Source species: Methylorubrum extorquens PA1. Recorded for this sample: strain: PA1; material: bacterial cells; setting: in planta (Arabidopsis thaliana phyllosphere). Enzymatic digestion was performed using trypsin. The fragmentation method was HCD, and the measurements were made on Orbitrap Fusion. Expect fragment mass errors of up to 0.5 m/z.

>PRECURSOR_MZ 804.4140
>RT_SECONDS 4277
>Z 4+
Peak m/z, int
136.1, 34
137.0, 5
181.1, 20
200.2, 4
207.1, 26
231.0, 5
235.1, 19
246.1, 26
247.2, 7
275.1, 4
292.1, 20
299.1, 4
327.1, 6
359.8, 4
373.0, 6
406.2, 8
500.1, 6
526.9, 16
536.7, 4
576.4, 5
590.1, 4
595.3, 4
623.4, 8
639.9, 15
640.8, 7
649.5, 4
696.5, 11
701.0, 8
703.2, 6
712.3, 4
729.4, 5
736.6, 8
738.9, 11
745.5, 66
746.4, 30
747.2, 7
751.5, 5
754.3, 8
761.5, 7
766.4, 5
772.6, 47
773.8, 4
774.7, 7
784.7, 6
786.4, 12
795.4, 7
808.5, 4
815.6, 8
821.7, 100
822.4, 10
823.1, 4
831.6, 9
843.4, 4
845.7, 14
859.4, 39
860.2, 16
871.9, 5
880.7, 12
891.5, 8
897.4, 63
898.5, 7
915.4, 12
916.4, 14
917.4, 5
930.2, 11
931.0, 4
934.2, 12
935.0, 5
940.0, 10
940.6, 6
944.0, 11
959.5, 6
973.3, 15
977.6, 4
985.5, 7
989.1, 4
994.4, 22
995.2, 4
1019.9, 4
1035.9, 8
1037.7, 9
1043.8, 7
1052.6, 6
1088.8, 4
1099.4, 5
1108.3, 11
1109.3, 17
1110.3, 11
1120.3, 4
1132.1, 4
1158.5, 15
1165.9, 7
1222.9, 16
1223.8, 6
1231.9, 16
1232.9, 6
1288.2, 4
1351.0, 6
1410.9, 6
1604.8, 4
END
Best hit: AYYQNIFTQVQVRPVEPEHGIPISSDAR
Est. probability: 0.99
PTMs: none
Precursor mass error: +1.9 ppm
Matched intensity: 54%
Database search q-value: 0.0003
From protein: Reaction center protein M chain (pufM, A0AAX3WBB1)
Protein's organism: Methylorubrum extorquens
Precursor neutral mass: 3213.627 Da
Order taken from the database: A1-Y2, Q9-Q11, R13-E18, P22-S25, A27-R28
Peak annotations: 821.7 = y22+++, 745.5 = y7, 897.4 = y24+++, 772.6 = y21+++, 859.4 = y23+++, 136.1 = imm Y, 746.4 = y7 M+1, 207.1 = a2, 246.1 = y2, 994.4 = y26+++ or y18++, 181.1 = y3++, 235.1 = b2, 1231.9 = y22++, 1222.9 = y22-H2O++, 526.9 = y10++, 1158.5 = y21++, 915.4 = y9, 786.4 = b20+++, 880.7 = y16++, 930.2 = y17++, 738.9 = y20+++, 940.0 = y25+++, 1052.6 = y10, 1288.2 = y23++